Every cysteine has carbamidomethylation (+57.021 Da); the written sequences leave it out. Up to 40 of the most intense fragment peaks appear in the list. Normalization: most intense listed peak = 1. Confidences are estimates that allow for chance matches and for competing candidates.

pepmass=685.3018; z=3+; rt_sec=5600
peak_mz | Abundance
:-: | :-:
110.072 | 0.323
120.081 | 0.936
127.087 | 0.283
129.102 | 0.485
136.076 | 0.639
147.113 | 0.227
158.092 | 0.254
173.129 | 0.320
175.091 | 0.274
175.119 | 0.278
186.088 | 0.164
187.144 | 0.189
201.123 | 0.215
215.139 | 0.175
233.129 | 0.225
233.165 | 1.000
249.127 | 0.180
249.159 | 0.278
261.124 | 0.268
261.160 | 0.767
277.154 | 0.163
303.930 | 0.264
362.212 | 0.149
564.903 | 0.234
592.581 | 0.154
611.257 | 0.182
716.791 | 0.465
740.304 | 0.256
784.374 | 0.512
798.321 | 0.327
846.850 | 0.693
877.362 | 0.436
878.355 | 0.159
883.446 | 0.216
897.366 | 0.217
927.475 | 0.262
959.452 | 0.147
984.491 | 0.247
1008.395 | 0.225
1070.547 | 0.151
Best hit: IFTPYFNYMHECFER [very strong]
Molecular formula: C96H128N22O25S2; Theoretical neutral mass: 2052.8862 Da; Error: -1.3 ppm; Share of listed intensity explained: 63%; Cleavages seen: 10 of 14; Protein: Sorting nexin-27 (Snx27, Q3UHD6); Observed mass: 2052.884 Da
Matched peaks: [(110.072, "immonium H"), (120.081, "immonium F"), (136.076, "immonium Y"), (158.092, "y1-NH3"), (175.119, "y1"), (233.129, "int(PY-CO)"), (233.165, "a2"), (261.124, "int(PY)"), (261.160, "b2"), (362.212, "b3"), (564.903, "y12^3"), (611.257, "y4"), (716.791, "y10^2"), (740.304, "y5"), (798.321, "y11^2"), (846.850, "y12^2"), (877.362, "y6"), (883.446, "b7"), (897.366, "y13^2"), (1008.395, "y7")]

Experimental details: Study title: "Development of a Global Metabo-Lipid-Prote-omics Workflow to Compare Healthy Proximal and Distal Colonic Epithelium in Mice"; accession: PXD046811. Taxonomy: Mus musculus. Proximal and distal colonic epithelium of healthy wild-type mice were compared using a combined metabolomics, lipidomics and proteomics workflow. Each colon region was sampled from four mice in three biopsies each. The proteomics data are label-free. Recorded for this sample: genotype: wild type; health: healthy. Proteins were proteolysed with trypsin. Note that the data were acquired on Q Exactive HF-X with HCD fragmentation.